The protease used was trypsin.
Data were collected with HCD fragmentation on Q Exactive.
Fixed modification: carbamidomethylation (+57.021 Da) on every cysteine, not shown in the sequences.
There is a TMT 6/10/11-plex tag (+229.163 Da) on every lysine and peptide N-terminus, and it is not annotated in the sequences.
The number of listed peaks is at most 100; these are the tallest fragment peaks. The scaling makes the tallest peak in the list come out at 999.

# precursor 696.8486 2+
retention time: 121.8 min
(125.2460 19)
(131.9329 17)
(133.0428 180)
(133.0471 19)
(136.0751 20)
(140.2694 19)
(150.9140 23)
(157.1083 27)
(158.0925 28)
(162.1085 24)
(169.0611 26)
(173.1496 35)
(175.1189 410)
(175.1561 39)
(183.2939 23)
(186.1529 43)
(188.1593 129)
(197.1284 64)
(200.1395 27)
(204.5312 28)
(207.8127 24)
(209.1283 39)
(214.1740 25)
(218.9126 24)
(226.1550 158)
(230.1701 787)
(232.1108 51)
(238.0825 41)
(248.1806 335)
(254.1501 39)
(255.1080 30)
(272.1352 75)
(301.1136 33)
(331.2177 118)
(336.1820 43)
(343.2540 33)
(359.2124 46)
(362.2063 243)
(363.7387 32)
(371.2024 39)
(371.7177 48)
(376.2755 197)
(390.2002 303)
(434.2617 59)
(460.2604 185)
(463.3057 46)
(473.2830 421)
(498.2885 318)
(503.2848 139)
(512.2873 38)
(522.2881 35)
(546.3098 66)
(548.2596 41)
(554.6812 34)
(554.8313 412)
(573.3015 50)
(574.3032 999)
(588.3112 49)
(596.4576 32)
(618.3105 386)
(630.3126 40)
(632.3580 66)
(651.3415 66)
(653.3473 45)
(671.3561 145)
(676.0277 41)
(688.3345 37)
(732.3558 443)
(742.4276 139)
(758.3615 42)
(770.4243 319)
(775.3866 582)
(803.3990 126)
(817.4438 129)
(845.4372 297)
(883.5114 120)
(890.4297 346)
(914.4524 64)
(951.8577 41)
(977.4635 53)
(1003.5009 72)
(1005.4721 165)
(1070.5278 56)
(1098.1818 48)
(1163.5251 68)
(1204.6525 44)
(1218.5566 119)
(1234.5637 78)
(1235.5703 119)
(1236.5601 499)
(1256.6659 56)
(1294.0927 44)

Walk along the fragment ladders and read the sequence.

At charge 2+, a precursor m/z of 696.8486 gives a neutral mass of 1391.683 Da.

Start at 19.018 (water plus a proton) and follow the y series from the C-terminus:
y1 175.1189: +156.1011 = R
y ion 548.2596: +373.1407 = residues not identified by this step
y ion 775.3866: +227.1270 = perhaps A + R, or L/I + N, or Q + V (order unknown)
y ion 1003.5009: +228.1143 = perhaps D + L/I, or E + V (order unknown)
From the final y ion to the full peptide (MH+): 389.19 = C(+57.02) with the terminal +229.16

Start at 1.007 (a proton) and follow the b series from the N-terminus:
b1 390.2002: +389.1929 = C(+57.02) with the terminal +229.16
b2 503.2848: +113.0846 = L/I
b3 618.3105: +115.0257 = D
b4 732.3558: +114.0453 = N
b5 845.4372: +113.0814 = L/I
b6 1005.4721: +160.0349 = C(+57.02)
Step from the final b ion to the whole peptide (MH+ - H2O): 369.21 = residues not identified by this step

Between the cleavages of b 1005.4721 and y 175.1189, by the precursor mass: 213.11 = perhaps G + R, or N + V (order unknown)

Together the steps give CLDNLC[213.11]R, with each open stretch written as its mass. Each L may be isoleucine.

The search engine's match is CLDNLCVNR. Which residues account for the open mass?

VN weighs 213.111, for the gap of 213.11.
Calculated mass 1391.685 Da; observed 1391.683 Da.

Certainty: 99%
Identified fragments: immonium C(cam) (133.0428), y1-H2O (157.1083), y1-NH3 (158.0925), y1 (175.1189), intact tag (230.1701), y2-NH3 (272.1352), a1 (362.2063), y3-NH3 (371.2024), b1 (390.2002), b2 (503.2848), y4 (548.2596), b3 (618.3105), precursor-NH3++ (688.3345), b4 (732.3558), y6-NH3 (758.3615), y6 (775.3866), a5 (817.4438), b5 (845.4372), y8 (1003.5009), b6 (1005.4721)